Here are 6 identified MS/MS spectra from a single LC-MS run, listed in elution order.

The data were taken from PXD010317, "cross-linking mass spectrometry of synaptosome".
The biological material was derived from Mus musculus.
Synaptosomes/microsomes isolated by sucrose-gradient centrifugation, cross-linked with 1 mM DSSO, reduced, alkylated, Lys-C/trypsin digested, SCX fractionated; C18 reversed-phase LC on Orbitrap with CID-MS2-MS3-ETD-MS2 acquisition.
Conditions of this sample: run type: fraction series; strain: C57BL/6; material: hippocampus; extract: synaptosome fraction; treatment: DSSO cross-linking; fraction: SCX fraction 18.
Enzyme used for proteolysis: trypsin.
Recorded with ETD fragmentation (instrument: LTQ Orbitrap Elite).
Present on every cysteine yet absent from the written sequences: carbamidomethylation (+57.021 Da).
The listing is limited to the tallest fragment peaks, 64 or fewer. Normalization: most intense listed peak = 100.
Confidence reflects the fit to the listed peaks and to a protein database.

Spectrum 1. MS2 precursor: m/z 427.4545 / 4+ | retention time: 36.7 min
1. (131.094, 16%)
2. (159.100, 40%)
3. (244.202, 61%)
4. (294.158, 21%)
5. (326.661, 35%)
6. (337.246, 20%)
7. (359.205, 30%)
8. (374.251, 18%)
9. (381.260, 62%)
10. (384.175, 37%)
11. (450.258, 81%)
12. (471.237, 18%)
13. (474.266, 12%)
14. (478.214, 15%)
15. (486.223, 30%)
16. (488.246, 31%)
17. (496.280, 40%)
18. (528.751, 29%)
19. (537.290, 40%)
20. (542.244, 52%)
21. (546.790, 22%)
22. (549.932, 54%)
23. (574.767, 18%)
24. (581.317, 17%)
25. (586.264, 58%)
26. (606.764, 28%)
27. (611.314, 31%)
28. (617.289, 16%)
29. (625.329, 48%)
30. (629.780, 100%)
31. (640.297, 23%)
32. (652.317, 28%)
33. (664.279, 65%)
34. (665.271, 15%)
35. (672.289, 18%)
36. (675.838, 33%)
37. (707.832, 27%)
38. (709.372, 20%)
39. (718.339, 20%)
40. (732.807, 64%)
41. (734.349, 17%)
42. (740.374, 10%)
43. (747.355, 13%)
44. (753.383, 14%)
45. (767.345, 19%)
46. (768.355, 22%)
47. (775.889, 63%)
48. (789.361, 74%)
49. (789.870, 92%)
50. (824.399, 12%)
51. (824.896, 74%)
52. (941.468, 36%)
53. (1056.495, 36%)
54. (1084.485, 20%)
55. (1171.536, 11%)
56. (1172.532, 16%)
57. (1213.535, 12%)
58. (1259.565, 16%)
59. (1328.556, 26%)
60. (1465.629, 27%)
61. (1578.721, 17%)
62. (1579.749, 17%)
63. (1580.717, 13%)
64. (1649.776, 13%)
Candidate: LLHDEQSTDDSRYK 99%
PTMs: none
Monoisotopic mass: 1705.7907 Da
Backbone bonds with an ion: 11 of 13
Taxon: Mus musculus
Interpreted peaks:
1. (131.094, 16%) = z_1
2. (159.100, 40%) = n/a
3. (244.202, 61%) = c_2
4. (294.158, 21%) = z_2
5. (326.661, 35%) = z_5^2+
6. (337.246, 20%) = n/a
7. (359.205, 30%) = n/a
8. (374.251, 18%) = n/a
9. (381.260, 62%) = c_3
10. (384.175, 37%) = z_6^2+
11. (450.258, 81%) = z_3
12. (471.237, 18%) = c_8^2+
13. (474.266, 12%) = n/a
14. (478.214, 15%) = z_8^2+
15. (486.223, 30%) = n/a
16. (488.246, 31%) = n/a
17. (496.280, 40%) = n/a
18. (528.751, 29%) = c_9^2+
19. (537.290, 40%) = z_4
20. (542.244, 52%) = z_9^2+
21. (546.790, 22%) = n/a
22. (549.932, 54%) = n/a
23. (574.767, 18%) = n/a
24. (581.317, 17%) = n/a
25. (586.264, 58%) = c_10^2+
26. (606.764, 28%) = z_10^2+
27. (611.314, 31%) = n/a
28. (617.289, 16%) = n/a
29. (625.329, 48%) = c_5
30. (629.780, 100%) = c_11^2+
31. (640.297, 23%) = n/a
32. (652.317, 28%) = z_5
33. (664.279, 65%) = z_11^2+
34. (665.271, 15%) = n/a
35. (672.289, 18%) = n/a
36. (675.838, 33%) = n/a
37. (707.832, 27%) = c_12^2+
38. (709.372, 20%) = n/a
39. (718.339, 20%) = n/a
40. (732.807, 64%) = z_12^2+
41. (734.349, 17%) = n/a
42. (740.374, 10%) = n/a
43. (747.355, 13%) = n/a
44. (753.383, 14%) = c_6
45. (767.345, 19%) = z_6
46. (768.355, 22%) = z_6+H
47. (775.889, 63%) = n/a
48. (789.361, 74%) = c_13^2+
49. (789.870, 92%) = c_13^2+ M+1
50. (824.399, 12%) = n/a
51. (824.896, 74%) = n/a
52. (941.468, 36%) = c_8
53. (1056.495, 36%) = c_9
54. (1084.485, 20%) = z_9+H
55. (1171.536, 11%) = n/a
56. (1172.532, 16%) = n/a
57. (1213.535, 12%) = z_10+H
58. (1259.565, 16%) = n/a
59. (1328.556, 26%) = z_11+H
60. (1465.629, 27%) = n/a
61. (1578.721, 17%) = n/a
62. (1579.749, 17%) = n/a
63. (1580.717, 13%) = n/a
64. (1649.776, 13%) = n/a

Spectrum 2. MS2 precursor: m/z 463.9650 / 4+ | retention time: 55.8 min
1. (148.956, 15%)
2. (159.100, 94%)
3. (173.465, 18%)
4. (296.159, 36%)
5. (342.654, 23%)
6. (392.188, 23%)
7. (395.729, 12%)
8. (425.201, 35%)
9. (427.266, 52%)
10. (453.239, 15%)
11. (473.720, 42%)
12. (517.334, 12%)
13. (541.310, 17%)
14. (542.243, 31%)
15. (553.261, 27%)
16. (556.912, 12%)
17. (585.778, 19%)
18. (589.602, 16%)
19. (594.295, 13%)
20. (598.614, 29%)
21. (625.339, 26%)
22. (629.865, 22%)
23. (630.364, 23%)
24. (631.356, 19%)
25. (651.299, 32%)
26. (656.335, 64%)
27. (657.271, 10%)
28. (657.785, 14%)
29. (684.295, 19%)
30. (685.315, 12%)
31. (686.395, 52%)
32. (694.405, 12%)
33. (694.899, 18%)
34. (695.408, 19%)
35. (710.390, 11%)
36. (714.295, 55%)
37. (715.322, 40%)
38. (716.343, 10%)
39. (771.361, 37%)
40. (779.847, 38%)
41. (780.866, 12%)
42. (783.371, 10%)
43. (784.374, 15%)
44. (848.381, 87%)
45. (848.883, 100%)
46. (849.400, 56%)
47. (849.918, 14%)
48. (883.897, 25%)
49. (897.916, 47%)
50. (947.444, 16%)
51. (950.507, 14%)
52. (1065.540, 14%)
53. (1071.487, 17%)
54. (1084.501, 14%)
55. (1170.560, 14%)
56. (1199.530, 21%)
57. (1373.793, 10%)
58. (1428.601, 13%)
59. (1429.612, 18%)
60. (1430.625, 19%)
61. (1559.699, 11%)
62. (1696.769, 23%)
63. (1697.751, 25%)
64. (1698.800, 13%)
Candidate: ALPQNDDHYVMQEHR 99%
PTMs: none
Monoisotopic mass: 1851.8322 Da
Backbone bonds with an ion: 11 of 14
Taxon: Mus musculus
Interpreted peaks:
1. (148.956, 15%) = n/a
2. (159.100, 94%) = z_1
3. (173.465, 18%) = n/a
4. (296.159, 36%) = z_2
5. (342.654, 23%) = z_5^2+
6. (392.188, 23%) = z_6^2+
7. (395.729, 12%) = n/a
8. (425.201, 35%) = z_3
9. (427.266, 52%) = c_4
10. (453.239, 15%) = n/a
11. (473.720, 42%) = z_7^2+
12. (517.334, 12%) = n/a
13. (541.310, 17%) = c_5
14. (542.243, 31%) = z_8^2+
15. (553.261, 27%) = z_4
16. (556.912, 12%) = n/a
17. (585.778, 19%) = c_10^2+
18. (589.602, 16%) = n/a
19. (594.295, 13%) = n/a
20. (598.614, 29%) = n/a
21. (625.339, 26%) = n/a
22. (629.865, 22%) = n/a
23. (630.364, 23%) = n/a
24. (631.356, 19%) = n/a
25. (651.299, 32%) = c_11^2+
26. (656.335, 64%) = c_6
27. (657.271, 10%) = z_10^2+
28. (657.785, 14%) = n/a
29. (684.295, 19%) = z_5
30. (685.315, 12%) = n/a
31. (686.395, 52%) = n/a
32. (694.405, 12%) = n/a
33. (694.899, 18%) = n/a
34. (695.408, 19%) = n/a
35. (710.390, 11%) = n/a
36. (714.295, 55%) = z_11^2+
37. (715.322, 40%) = c_12^2+
38. (716.343, 10%) = n/a
39. (771.361, 37%) = c_7
40. (779.847, 38%) = c_13^2+
41. (780.866, 12%) = n/a
42. (783.371, 10%) = z_6
43. (784.374, 15%) = z_6+H
44. (848.381, 87%) = c_14^2+
45. (848.883, 100%) = c_14^2+ M+1
46. (849.400, 56%) = n/a
47. (849.918, 14%) = n/a
48. (883.897, 25%) = n/a
49. (897.916, 47%) = n/a
50. (947.444, 16%) = z_7+H
51. (950.507, 14%) = n/a
52. (1065.540, 14%) = n/a
53. (1071.487, 17%) = c_9
54. (1084.501, 14%) = z_8+H
55. (1170.560, 14%) = c_10
56. (1199.530, 21%) = z_9+H
57. (1373.793, 10%) = n/a
58. (1428.601, 13%) = z_11+H
59. (1429.612, 18%) = z_11+H M+1
60. (1430.625, 19%) = z_11+H M+2
61. (1559.699, 11%) = n/a
62. (1696.769, 23%) = n/a
63. (1697.751, 25%) = n/a
64. (1698.800, 13%) = n/a

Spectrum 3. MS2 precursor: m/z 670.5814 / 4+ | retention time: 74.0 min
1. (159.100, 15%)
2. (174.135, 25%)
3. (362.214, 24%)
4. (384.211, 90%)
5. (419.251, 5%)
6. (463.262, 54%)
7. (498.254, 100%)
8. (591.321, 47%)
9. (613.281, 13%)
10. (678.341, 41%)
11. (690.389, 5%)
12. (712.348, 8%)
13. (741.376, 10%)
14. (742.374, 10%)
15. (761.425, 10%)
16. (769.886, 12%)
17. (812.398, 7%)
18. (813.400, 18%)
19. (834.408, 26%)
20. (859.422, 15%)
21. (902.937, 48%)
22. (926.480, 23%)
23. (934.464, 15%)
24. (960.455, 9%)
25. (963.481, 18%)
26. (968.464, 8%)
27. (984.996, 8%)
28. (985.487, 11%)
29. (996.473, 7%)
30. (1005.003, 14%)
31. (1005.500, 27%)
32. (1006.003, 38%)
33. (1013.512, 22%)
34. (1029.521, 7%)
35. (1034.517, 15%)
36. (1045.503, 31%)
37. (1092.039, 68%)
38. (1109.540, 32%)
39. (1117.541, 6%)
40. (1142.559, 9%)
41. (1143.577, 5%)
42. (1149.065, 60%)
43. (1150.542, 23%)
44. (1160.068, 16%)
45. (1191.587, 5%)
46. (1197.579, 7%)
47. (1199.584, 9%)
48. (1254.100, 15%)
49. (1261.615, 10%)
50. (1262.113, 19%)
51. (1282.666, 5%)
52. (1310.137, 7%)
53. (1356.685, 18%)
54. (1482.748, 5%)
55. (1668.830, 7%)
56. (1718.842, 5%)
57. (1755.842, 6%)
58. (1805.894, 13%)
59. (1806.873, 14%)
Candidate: RSTTQVADSAYQRGESLTVDNQPR 99%
PTMs: none
Monoisotopic mass: 2678.3008 Da
Backbone bonds with an ion: 21 of 23
Taxon: Mus musculus
Interpreted peaks:
1. (159.100, 15%) = z_1
2. (174.135, 25%) = c_1
3. (362.214, 24%) = c_3
4. (384.211, 90%) = z_3
5. (419.251, 5%) = n/a
6. (463.262, 54%) = c_4
7. (498.254, 100%) = z_4
8. (591.321, 47%) = c_5
9. (613.281, 13%) = z_5
10. (678.341, 41%) = z_12^2+
11. (690.389, 5%) = c_6
12. (712.348, 8%) = z_6
13. (741.376, 10%) = c_13^2+
14. (742.374, 10%) = z_13^2+
15. (761.425, 10%) = c_7
16. (769.886, 12%) = c_14^2+
17. (812.398, 7%) = n/a
18. (813.400, 18%) = z_7
19. (834.408, 26%) = c_15^2+
20. (859.422, 15%) = z_15^2+
21. (902.937, 48%) = z_16^2+
22. (926.480, 23%) = z_8
23. (934.464, 15%) = c_17^2+
24. (960.455, 9%) = z_17^2+
25. (963.481, 18%) = c_9
26. (968.464, 8%) = n/a
27. (984.996, 8%) = c_18^2+
28. (985.487, 11%) = n/a
29. (996.473, 7%) = n/a
30. (1005.003, 14%) = n/a
31. (1005.500, 27%) = n/a
32. (1006.003, 38%) = n/a
33. (1013.512, 22%) = z_9
34. (1029.521, 7%) = n/a
35. (1034.517, 15%) = c_10
36. (1045.503, 31%) = z_19^2+
37. (1092.039, 68%) = c_20^2+
38. (1109.540, 32%) = z_20^2+
39. (1117.541, 6%) = n/a
40. (1142.559, 9%) = z_10
41. (1143.577, 5%) = n/a
42. (1149.065, 60%) = c_21^2+
43. (1150.542, 23%) = n/a
44. (1160.068, 16%) = n/a
45. (1191.587, 5%) = n/a
46. (1197.579, 7%) = c_11
47. (1199.584, 9%) = z_11
48. (1254.100, 15%) = z_23^2+
49. (1261.615, 10%) = c_23^2+
50. (1262.113, 19%) = c_23^2+ M+1
51. (1282.666, 5%) = n/a
52. (1310.137, 7%) = n/a
53. (1356.685, 18%) = z_12+H
54. (1482.748, 5%) = n/a
55. (1668.830, 7%) = n/a
56. (1718.842, 5%) = z_15+H
57. (1755.842, 6%) = n/a
58. (1805.894, 13%) = n/a
59. (1806.873, 14%) = n/a

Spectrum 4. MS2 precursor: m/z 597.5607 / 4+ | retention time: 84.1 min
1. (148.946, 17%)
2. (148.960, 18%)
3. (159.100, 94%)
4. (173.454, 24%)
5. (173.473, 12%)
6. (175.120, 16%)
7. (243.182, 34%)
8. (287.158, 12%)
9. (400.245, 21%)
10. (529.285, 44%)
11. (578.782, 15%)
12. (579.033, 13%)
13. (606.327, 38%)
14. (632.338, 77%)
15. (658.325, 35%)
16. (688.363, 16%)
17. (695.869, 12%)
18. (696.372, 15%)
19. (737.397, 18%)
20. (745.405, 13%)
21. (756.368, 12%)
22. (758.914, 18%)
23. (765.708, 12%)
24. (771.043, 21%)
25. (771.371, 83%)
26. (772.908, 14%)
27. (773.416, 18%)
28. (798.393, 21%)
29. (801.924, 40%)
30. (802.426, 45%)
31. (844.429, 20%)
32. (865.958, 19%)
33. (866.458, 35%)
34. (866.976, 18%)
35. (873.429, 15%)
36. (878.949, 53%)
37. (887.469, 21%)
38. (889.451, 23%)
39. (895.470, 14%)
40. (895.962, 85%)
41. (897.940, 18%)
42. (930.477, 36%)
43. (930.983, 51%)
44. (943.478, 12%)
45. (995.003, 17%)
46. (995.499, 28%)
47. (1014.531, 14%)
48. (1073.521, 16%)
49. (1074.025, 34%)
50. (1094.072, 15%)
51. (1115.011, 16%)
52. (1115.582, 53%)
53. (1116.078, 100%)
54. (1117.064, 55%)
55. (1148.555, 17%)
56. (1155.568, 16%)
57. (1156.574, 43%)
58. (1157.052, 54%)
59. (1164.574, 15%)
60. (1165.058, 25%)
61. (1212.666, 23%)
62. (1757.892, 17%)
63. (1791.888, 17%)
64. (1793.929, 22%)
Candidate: KPYPEDPAVYKPLSQEELQR 99%
PTMs: none
Monoisotopic mass: 2386.2169 Da
Backbone bonds with an ion: 14 of 19
Taxon: Mus musculus
Interpreted peaks:
1. (148.946, 17%) = n/a
2. (148.960, 18%) = n/a
3. (159.100, 94%) = z_1
4. (173.454, 24%) = n/a
5. (173.473, 12%) = n/a
6. (175.120, 16%) = y_1
7. (243.182, 34%) = c_2
8. (287.158, 12%) = z_2
9. (400.245, 21%) = z_3
10. (529.285, 44%) = z_4
11. (578.782, 15%) = n/a
12. (579.033, 13%) = n/a
13. (606.327, 38%) = z_10^2+
14. (632.338, 77%) = c_5
15. (658.325, 35%) = z_5
16. (688.363, 16%) = n/a
17. (695.869, 12%) = n/a
18. (696.372, 15%) = n/a
19. (737.397, 18%) = z_12^2+
20. (745.405, 13%) = n/a
21. (756.368, 12%) = n/a
22. (758.914, 18%) = n/a
23. (765.708, 12%) = n/a
24. (771.043, 21%) = n/a
25. (771.371, 83%) = n/a
26. (772.908, 14%) = z_13^2+
27. (773.416, 18%) = z_13^2+ M+1
28. (798.393, 21%) = n/a
29. (801.924, 40%) = c_14^2+
30. (802.426, 45%) = c_14^2+ M+1
31. (844.429, 20%) = c_7
32. (865.958, 19%) = c_15^2+
33. (866.458, 35%) = c_15^2+ M+1
34. (866.976, 18%) = n/a
35. (873.429, 15%) = z_7
36. (878.949, 53%) = z_15^2+
37. (887.469, 21%) = n/a
38. (889.451, 23%) = n/a
39. (895.470, 14%) = n/a
40. (895.962, 85%) = n/a
41. (897.940, 18%) = n/a
42. (930.477, 36%) = c_16^2+
43. (930.983, 51%) = c_16^2+ M+1
44. (943.478, 12%) = z_16^2+
45. (995.003, 17%) = c_17^2+
46. (995.499, 28%) = c_17^2+ M+1
47. (1014.531, 14%) = c_9
48. (1073.521, 16%) = z_18^2+
49. (1074.025, 34%) = z_18^2+ M+1
50. (1094.072, 15%) = n/a
51. (1115.011, 16%) = n/a
52. (1115.582, 53%) = c_19^2+
53. (1116.078, 100%) = c_19^2+ M+1
54. (1117.064, 55%) = n/a
55. (1148.555, 17%) = n/a
56. (1155.568, 16%) = n/a
57. (1156.574, 43%) = n/a
58. (1157.052, 54%) = n/a
59. (1164.574, 15%) = n/a
60. (1165.058, 25%) = n/a
61. (1212.666, 23%) = n/a
62. (1757.892, 17%) = n/a
63. (1791.888, 17%) = n/a
64. (1793.929, 22%) = n/a

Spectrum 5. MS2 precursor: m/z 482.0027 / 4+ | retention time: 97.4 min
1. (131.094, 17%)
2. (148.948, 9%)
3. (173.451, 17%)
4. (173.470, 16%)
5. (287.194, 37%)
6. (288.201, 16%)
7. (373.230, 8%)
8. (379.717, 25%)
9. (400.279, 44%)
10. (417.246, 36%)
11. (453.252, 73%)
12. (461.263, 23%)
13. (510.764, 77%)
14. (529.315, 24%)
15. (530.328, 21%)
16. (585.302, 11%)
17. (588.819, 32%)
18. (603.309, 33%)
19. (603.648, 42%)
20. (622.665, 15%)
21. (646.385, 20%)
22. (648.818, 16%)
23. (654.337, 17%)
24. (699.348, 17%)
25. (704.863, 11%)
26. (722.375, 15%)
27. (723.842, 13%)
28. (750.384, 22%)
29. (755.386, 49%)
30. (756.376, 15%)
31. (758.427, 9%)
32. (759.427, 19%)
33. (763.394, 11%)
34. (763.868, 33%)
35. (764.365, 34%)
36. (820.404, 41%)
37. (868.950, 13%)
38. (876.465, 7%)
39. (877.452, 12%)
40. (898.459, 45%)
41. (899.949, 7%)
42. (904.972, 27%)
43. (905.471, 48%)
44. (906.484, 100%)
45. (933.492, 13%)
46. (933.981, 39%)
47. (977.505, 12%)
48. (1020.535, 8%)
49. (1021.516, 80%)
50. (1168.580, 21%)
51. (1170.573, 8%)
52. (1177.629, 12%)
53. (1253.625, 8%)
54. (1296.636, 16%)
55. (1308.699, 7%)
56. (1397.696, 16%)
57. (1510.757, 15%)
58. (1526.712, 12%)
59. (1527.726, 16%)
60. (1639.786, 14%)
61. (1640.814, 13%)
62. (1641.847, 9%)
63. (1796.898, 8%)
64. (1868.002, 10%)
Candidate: TAVQTTMRDFQTELRK 99%
PTMs: none
Monoisotopic mass: 1923.9836 Da
Backbone bonds with an ion: 14 of 15
Taxon: Mus musculus
Interpreted peaks:
1. (131.094, 17%) = z_1
2. (148.948, 9%) = n/a
3. (173.451, 17%) = n/a
4. (173.470, 16%) = n/a
5. (287.194, 37%) = z_2
6. (288.201, 16%) = z_2+H
7. (373.230, 8%) = n/a
8. (379.717, 25%) = z_6^2+
9. (400.279, 44%) = z_3
10. (417.246, 36%) = c_4
11. (453.252, 73%) = z_7^2+
12. (461.263, 23%) = n/a
13. (510.764, 77%) = z_8^2+
14. (529.315, 24%) = z_4
15. (530.328, 21%) = z_4+H
16. (585.302, 11%) = n/a
17. (588.819, 32%) = z_9^2+
18. (603.309, 33%) = z_15^3+
19. (603.648, 42%) = z_15^3+ M+1
20. (622.665, 15%) = n/a
21. (646.385, 20%) = y_5
22. (648.818, 16%) = c_11^2+
23. (654.337, 17%) = z_10^2+
24. (699.348, 17%) = c_12^2+
25. (704.863, 11%) = z_11^2+
26. (722.375, 15%) = n/a
27. (723.842, 13%) = n/a
28. (750.384, 22%) = c_7
29. (755.386, 49%) = z_12^2+
30. (756.376, 15%) = n/a
31. (758.427, 9%) = z_6
32. (759.427, 19%) = n/a
33. (763.394, 11%) = n/a
34. (763.868, 33%) = c_13^2+
35. (764.365, 34%) = c_13^2+ M+1
36. (820.404, 41%) = c_14^2+
37. (868.950, 13%) = z_14^2+
38. (876.465, 7%) = n/a
39. (877.452, 12%) = n/a
40. (898.459, 45%) = c_15^2+
41. (899.949, 7%) = n/a
42. (904.972, 27%) = n/a
43. (905.471, 48%) = c_8-H
44. (906.484, 100%) = c_8
45. (933.492, 13%) = n/a
46. (933.981, 39%) = n/a
47. (977.505, 12%) = n/a
48. (1020.535, 8%) = z_8
49. (1021.516, 80%) = c_9
50. (1168.580, 21%) = c_10
51. (1170.573, 8%) = n/a
52. (1177.629, 12%) = z_9+H
53. (1253.625, 8%) = n/a
54. (1296.636, 16%) = c_11
55. (1308.699, 7%) = n/a
56. (1397.696, 16%) = c_12
57. (1510.757, 15%) = n/a
58. (1526.712, 12%) = c_13
59. (1527.726, 16%) = c_13 M+1
60. (1639.786, 14%) = c_14
61. (1640.814, 13%) = n/a
62. (1641.847, 9%) = n/a
63. (1796.898, 8%) = n/a
64. (1868.002, 10%) = n/a

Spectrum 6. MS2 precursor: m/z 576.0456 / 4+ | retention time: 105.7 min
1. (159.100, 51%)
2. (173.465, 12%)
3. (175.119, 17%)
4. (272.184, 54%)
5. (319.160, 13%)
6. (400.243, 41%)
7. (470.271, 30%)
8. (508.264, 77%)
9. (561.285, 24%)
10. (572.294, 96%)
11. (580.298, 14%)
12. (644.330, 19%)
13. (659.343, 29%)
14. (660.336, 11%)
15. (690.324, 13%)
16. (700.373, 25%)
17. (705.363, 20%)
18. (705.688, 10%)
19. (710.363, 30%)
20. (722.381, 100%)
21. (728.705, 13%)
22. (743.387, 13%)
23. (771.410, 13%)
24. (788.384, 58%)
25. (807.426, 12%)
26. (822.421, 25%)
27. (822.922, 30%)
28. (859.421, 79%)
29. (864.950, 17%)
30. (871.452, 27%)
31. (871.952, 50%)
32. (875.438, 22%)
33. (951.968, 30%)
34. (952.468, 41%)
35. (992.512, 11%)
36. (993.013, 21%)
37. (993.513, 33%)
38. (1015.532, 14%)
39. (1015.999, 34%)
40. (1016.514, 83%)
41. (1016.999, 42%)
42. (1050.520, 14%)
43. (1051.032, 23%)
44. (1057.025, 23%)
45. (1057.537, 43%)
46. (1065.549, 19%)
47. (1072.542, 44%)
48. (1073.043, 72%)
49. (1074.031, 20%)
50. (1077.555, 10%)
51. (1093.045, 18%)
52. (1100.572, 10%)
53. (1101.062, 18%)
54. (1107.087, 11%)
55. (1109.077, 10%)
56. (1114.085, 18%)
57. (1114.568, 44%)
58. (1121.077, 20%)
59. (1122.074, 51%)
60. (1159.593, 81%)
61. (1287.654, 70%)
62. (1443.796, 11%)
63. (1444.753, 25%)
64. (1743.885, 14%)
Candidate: TAELEEALERQRAEVCQLR 99%
PTMs: only the fixed ones
Monoisotopic mass: 2300.1543 Da
Backbone bonds with an ion: 15 of 18
Taxon: Mus musculus
Interpreted peaks:
1. (159.100, 51%) = z_1
2. (173.465, 12%) = n/a
3. (175.119, 17%) = y_1
4. (272.184, 54%) = z_2
5. (319.160, 13%) = c_3
6. (400.243, 41%) = z_3
7. (470.271, 30%) = n/a
8. (508.264, 77%) = z_8^2+
9. (561.285, 24%) = c_5
10. (572.294, 96%) = z_9^2+
11. (580.298, 14%) = c_10^2+
12. (644.330, 19%) = c_11^2+
13. (659.343, 29%) = z_5
14. (660.336, 11%) = n/a
15. (690.324, 13%) = c_6
16. (700.373, 25%) = n/a
17. (705.363, 20%) = n/a
18. (705.688, 10%) = n/a
19. (710.363, 30%) = n/a
20. (722.381, 100%) = c_12^2+
21. (728.705, 13%) = z_18^3+
22. (743.387, 13%) = n/a
23. (771.410, 13%) = z_12^2+
24. (788.384, 58%) = z_6
25. (807.426, 12%) = n/a
26. (822.421, 25%) = c_14^2+
27. (822.922, 30%) = c_14^2+ M+1
28. (859.421, 79%) = z_7
29. (864.950, 17%) = n/a
30. (871.452, 27%) = z_14^2+
31. (871.952, 50%) = c_15^2+
32. (875.438, 22%) = y_7
33. (951.968, 30%) = c_16^2+
34. (952.468, 41%) = c_16^2+ M+1
35. (992.512, 11%) = z_16^2+
36. (993.013, 21%) = z_16^2+ M+1
37. (993.513, 33%) = z_16^2+ M+2
38. (1015.532, 14%) = n/a
39. (1015.999, 34%) = c_17^2+
40. (1016.514, 83%) = n/a
41. (1016.999, 42%) = n/a
42. (1050.520, 14%) = n/a
43. (1051.032, 23%) = n/a
44. (1057.025, 23%) = z_17^2+
45. (1057.537, 43%) = n/a
46. (1065.549, 19%) = n/a
47. (1072.542, 44%) = c_18^2+
48. (1073.043, 72%) = c_18^2+ M+1
49. (1074.031, 20%) = n/a
50. (1077.555, 10%) = n/a
51. (1093.045, 18%) = n/a
52. (1100.572, 10%) = n/a
53. (1101.062, 18%) = n/a
54. (1107.087, 11%) = n/a
55. (1109.077, 10%) = n/a
56. (1114.085, 18%) = n/a
57. (1114.568, 44%) = n/a
58. (1121.077, 20%) = n/a
59. (1122.074, 51%) = n/a
60. (1159.593, 81%) = c_10
61. (1287.654, 70%) = c_11
62. (1443.796, 11%) = n/a
63. (1444.753, 25%) = n/a
64. (1743.885, 14%) = n/a